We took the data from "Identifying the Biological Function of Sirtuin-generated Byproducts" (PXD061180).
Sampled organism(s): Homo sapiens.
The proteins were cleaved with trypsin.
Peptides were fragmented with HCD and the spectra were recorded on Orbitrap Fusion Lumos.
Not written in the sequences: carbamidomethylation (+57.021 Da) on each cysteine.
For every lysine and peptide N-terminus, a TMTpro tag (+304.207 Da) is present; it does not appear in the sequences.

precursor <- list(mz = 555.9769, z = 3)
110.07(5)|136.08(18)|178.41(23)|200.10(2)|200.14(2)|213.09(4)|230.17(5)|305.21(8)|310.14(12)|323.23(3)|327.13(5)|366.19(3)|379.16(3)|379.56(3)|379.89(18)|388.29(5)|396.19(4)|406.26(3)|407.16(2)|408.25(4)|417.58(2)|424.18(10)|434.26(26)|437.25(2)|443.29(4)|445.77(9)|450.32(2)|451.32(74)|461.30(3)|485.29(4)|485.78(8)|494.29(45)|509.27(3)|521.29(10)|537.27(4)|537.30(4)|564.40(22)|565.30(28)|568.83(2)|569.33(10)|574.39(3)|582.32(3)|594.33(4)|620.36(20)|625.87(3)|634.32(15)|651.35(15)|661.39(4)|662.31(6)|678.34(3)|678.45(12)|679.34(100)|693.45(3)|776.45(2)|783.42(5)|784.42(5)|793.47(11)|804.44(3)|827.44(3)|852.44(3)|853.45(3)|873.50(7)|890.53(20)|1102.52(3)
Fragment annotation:
451.32 y1 +K
564.40 y2 +I
678.45 y3 +N
793.47 y4 +D
890.53 y5 +P
445.77 y5 2+
494.29 y6 2+ +P
434.26 b1 +E
565.30 b2 +M
679.34 b3 +N
1102.52 b7
776.45 y4-NH3
873.50 y5-NH3
437.25 y5-NH3 2+
485.29 y6-H2O 2+
485.78 y6-NH3 2+
662.31 b3-NH3
406.26 a1
537.30 a2
651.35 a3
213.09 int(PD)
310.14 int(PPD)
327.13 int(PDN)
424.18 int(NPPD)
537.27 int(PPDNI)
305.21 intact tag
Peptide candidates: {"EMNPPDNIK": "near certain"}
Modified residues: only the fixed ones | Calculated monoisotopic mass: 1664.9053 Da | Bonds covered: 8 of 8 | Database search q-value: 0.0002 | Protein's organism: Homo sapiens | Neutral mass: 1664.909 Da